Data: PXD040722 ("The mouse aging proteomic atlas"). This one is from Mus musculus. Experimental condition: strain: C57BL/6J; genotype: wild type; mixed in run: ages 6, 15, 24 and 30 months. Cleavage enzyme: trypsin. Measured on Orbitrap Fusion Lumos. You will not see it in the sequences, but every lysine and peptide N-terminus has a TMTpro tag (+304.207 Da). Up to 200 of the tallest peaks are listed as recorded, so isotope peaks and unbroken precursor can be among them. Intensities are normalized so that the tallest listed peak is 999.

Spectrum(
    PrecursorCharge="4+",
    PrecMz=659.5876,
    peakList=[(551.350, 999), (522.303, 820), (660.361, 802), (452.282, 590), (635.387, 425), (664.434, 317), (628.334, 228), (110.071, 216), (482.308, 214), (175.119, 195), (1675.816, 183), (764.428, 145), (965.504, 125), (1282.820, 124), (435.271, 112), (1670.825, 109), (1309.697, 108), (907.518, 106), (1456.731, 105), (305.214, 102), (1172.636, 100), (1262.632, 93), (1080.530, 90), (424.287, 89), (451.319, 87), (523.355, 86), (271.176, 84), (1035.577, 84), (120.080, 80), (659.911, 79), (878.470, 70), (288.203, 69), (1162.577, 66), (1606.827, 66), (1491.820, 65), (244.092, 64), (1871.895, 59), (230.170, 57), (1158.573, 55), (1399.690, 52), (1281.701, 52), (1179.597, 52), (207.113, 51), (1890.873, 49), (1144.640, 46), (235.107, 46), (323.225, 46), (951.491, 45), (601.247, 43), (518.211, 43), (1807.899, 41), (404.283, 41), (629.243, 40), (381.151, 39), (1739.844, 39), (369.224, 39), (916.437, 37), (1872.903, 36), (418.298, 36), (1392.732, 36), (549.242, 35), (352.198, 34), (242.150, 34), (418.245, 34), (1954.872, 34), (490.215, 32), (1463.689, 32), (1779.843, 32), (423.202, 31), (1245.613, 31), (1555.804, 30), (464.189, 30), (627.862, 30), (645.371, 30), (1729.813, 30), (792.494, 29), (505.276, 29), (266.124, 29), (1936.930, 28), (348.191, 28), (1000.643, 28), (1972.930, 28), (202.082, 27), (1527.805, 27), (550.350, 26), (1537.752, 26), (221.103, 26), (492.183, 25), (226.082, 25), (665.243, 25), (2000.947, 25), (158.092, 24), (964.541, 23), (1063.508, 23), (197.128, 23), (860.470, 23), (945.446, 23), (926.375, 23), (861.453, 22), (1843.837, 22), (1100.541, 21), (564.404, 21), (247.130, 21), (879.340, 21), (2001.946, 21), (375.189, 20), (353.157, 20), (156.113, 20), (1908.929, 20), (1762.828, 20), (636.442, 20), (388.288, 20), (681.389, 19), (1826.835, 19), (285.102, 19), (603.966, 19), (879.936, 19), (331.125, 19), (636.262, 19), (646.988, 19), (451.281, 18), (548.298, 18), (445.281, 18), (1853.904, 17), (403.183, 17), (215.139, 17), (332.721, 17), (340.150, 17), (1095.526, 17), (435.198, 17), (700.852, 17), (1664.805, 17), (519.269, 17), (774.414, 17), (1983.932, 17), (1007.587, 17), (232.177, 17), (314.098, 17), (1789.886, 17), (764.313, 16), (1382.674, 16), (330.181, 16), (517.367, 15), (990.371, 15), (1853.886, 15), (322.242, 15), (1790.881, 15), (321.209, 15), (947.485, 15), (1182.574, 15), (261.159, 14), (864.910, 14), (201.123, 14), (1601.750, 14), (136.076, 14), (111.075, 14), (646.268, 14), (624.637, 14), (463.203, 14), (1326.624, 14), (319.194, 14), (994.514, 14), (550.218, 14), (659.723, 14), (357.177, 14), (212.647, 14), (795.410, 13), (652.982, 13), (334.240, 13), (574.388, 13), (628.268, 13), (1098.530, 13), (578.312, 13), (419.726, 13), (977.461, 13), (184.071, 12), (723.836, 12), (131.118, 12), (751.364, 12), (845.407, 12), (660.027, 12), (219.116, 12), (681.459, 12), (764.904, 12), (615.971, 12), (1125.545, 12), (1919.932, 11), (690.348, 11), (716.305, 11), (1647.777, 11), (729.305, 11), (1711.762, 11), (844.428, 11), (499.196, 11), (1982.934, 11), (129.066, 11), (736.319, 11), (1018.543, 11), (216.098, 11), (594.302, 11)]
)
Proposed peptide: FVLQDGAHHM[+15.9949]VDSNEISFIR
Conf.: 99%
Mods: oxidation on M10; Chemical formula: C110[13C]7H180N30[15N]2O35S; Monoisotopic mass: 2634.3185 Da; Mass error: +1.1 ppm; Intensity explained: 63%; Bonds covered: 19 of 19; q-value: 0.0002; Measured neutral mass: 2634.321 Da; Order taken from the database: none
Peaks accounted for:
- 175.119: y(1) +R
- 288.203: y(2) +I
- 435.271: y(3) +F
- 522.303: y(4) +S
- 635.387: y(5) +I
- 764.428: y(6) +E
- 878.470: y(7) +N
- 965.504: y(8) +S
- 1080.530: y(9) +D
- 1179.597: y(10) +V
- 1326.624: y(11) +M[+15.9949]
- 1463.689: y(12) +H
- 864.910: y(15) 2+ +GAH
- 1843.837: y(16) +D
- 452.282: b(1) +F
- 551.350: b(2) +V
- 664.434: b(3) +L
- 792.494: b(4) +Q
- 907.518: b(5) +D
- 964.541: b(6) +G
- 1035.577: b(7) +A
- 1172.636: b(8) +H
- 1309.697: b(9) +H
- 1456.731: b(10) +M[+15.9949]
- 1555.804: b(11) +V
- 519.269: b(11) 3+
- 1670.825: b(12) +D
- 1871.895: b(14) +SN
- 624.637: b(14) 3+
- 2000.947: b(15) +E
- 158.092: y(1)-NH3
- 271.176: y(2)-NH3
- 418.245: y(3)-NH3
- 505.276: y(4)-NH3
- 861.453: y(7)-NH3
- 947.485: y(8)-H2O
- 1063.508: y(9)-NH3
- 1162.577: y(10)-NH3
- 1262.632: y(11)-CH4SO
- 1399.690: y(12)-CH4SO
- 723.836: y(12)-NH3 2+
- 1664.805: y(15)-CH4SO
- 1779.843: y(16)-CH4SO
- 1954.872: y(17)-NH3
- 1018.543: b(7)-NH3
- 578.312: b(8)-NH3 2+
- 1392.732: b(10)-CH4SO
- 1606.827: b(12)-CH4SO
- 1739.844: b(13)-H2O
- 1807.899: b(14)-CH4SO
- 1853.886: b(14)-H2O
- 1982.934: b(15)-H2O
- 1983.932: b(15)-NH3
- 424.287: a(1)
- 523.355: a(2)
- 636.442: a(3)
- 1007.587: a(7)
- 1144.640: a(8)
- 1281.701: a(9)
- 1527.805: a(11)
- 129.066: internal-GA
- 184.071: internal-SN-H2O
- 201.123: internal-IS
- 202.082: internal-SN
- 207.113: internal-SF-CO
- 216.098: internal-QD-CO
- 235.107: internal-SF
- 242.150: internal-LQ
- 244.092: internal-QD
- 261.159: internal-FI
- 266.124: internal-GAH
- 285.102: internal-HM[+15.9949]
- 330.181: internal-ISF-H2O
- 331.125: internal-SNE
- 348.191: internal-ISF
- 357.177: internal-LQD
- 381.151: internal-DGAH
- 403.183: internal-GAHH
- 499.196: internal-HM[+15.9949]VD
- 110.071: H immonium
- 120.080: F immonium
- 305.214: cleaved tag
- 111.075: H immonium isotope
- 1872.903: b(14) isotope
- 2001.946: b(15) isotope